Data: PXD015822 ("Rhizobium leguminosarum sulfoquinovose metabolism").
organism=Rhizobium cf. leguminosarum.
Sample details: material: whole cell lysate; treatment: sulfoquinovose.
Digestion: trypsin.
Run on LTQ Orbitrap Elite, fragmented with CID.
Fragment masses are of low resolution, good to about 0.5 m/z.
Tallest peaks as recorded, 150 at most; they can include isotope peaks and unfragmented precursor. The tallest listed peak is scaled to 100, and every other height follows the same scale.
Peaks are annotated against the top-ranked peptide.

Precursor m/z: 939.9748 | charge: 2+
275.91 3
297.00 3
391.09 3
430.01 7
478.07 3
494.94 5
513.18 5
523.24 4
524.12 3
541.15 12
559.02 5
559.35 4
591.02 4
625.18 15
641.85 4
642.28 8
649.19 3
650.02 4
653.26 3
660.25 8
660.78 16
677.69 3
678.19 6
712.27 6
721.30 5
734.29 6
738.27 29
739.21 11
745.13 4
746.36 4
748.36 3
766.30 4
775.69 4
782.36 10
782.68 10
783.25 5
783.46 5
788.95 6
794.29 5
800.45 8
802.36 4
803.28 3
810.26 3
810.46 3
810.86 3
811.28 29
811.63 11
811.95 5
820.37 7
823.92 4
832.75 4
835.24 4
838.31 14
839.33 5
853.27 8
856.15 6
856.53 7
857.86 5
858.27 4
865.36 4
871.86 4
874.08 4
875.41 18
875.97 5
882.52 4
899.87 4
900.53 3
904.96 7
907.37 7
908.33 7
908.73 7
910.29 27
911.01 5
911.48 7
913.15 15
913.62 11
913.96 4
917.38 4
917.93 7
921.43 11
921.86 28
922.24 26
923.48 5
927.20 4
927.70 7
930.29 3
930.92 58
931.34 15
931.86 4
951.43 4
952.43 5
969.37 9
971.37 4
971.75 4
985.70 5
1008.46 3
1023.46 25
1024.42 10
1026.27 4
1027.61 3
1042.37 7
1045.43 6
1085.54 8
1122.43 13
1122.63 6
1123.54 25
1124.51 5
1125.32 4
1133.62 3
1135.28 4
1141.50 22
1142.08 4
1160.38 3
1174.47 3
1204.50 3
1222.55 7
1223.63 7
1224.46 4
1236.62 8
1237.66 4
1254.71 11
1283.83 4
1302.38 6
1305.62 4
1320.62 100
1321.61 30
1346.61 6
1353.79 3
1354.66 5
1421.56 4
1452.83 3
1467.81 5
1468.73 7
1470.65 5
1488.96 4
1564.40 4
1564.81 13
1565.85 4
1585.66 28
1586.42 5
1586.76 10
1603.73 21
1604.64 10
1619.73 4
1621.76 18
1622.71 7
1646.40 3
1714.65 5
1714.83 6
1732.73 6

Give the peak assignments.
391.09 y3 | 625.18 y5 | 738.27 y6 | 853.27 y7 | 910.29 y8 | 1023.46 y9 | 1122.43 y10 | 1320.62 y12 | 660.78 y12^2 | 1564.81 y14 | 782.68 y14^2 | 1621.76 y15 | 811.28 y15^2 | 875.41 y16^2 | 559.35 b5 | 856.53 b8 | 969.37 b9 | 1141.50 b11 | 1254.71 b12 | 1603.73 b15 | 1732.73 b16 | 721.30 y6-NH3 | 297.00 b3-H2O | 541.15 b5-H2O | 838.31 b8-H2O | 951.43 b9-H2O | 952.43 b9-NH3 | 1008.46 b10-H2O | 1123.54 b11-H2O | 1236.62 b12-H2O | 1470.65 b14-H2O | 1585.66 b15-H2O | 1714.83 b16-H2O | 930.92 precursor-H2O^2 | 739.21 y6 iso1 | 1024.42 y9 iso1 | 1321.61 y12 iso1 | 1565.85 y14 iso1 | 1604.64 b15 iso1 | 1622.71 y15 iso1

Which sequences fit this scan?
EKGPFPTVLGDISFDEK (99%)

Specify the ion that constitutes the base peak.
m/z 1320.62 is assigned as y12, that is, the last 12 residues (PTVLGDISFDEK), charge 1+.

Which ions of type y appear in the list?
y3, y5, y6, y7, y8, y9, y10, y12, y14, y15 and y16.

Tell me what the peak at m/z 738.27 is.
Identity of m/z 738.27: y6 - the last 6 residues (ISFDEK), charge 1+.

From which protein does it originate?
Branched-chain amino acid transport system substrate-binding protein (GGE66_005705, A0A7W9ZXQ4, Rhizobium leguminosarum), residues 329 to 345; the same sequence is also encoded elsewhere (other genes: 11).